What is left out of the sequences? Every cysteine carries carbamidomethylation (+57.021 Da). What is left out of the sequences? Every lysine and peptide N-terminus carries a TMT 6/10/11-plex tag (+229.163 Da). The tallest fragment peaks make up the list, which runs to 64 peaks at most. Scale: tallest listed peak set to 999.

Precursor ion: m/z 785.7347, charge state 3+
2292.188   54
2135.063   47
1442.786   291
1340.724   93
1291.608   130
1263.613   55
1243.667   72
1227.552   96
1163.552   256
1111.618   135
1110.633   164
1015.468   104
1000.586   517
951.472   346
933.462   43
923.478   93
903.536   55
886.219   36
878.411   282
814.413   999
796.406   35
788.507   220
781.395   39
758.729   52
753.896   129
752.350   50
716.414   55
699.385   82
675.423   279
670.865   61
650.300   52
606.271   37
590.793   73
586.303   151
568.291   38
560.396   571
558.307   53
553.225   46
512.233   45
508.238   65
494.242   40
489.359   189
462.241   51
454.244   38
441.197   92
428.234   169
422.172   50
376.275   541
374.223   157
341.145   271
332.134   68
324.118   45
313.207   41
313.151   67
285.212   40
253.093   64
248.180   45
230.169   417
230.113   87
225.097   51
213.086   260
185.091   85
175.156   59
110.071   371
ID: M(+15.99)N(+0.98)GTLDHPDQPDLDAIK
Confidence: strong
Mods: oxidation on M1 and deamidation on N2
Formula: C95[13C]8H165N23[15N]2O35S
Error: -0.3 ppm
Matched intensity: 80%
Protein match: CUGBP Elav-like family member 1 (Celf1, P28659)
Position in protein: 1-17
Precursor neutral mass: 2354.182 Da
Residues the ladder does not order: M1-T4, L5-D6
Peak labels:
imm(H)	110.071
PD-CO internal	185.091
PD internal	213.086
DH-CO internal	225.097
whole tag	230.169
DH internal	253.093
PDQ internal	341.145
y1	376.275
b2-CH4SO	428.234
PDLD internal	441.197
y2	489.359
b7++	508.238
PDLDA internal	512.233
PDQPD internal	553.225
y3	560.396
b4-CH4SO	586.303
b4	650.300
y10++	670.865
y4	675.423
b5-CH4SO	699.385
y5	788.507
b6-CH4SO	814.413
b6	878.411
y6	903.536
y15-H2O++	923.478
b7-CH4SO	951.472
y7	1000.586
b7	1015.468
y8-H2O	1110.633
y8-NH3	1111.618
b9-CH4SO	1163.552
b9	1227.552
y9	1243.667
b10-CH4SO	1291.608
y10	1340.724

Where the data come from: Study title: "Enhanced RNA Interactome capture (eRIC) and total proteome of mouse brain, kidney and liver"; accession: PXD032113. The sample was prepared from Mus musculus. Protein cleavage by trypsin. Instrument of acquisition: Orbitrap Fusion Lumos.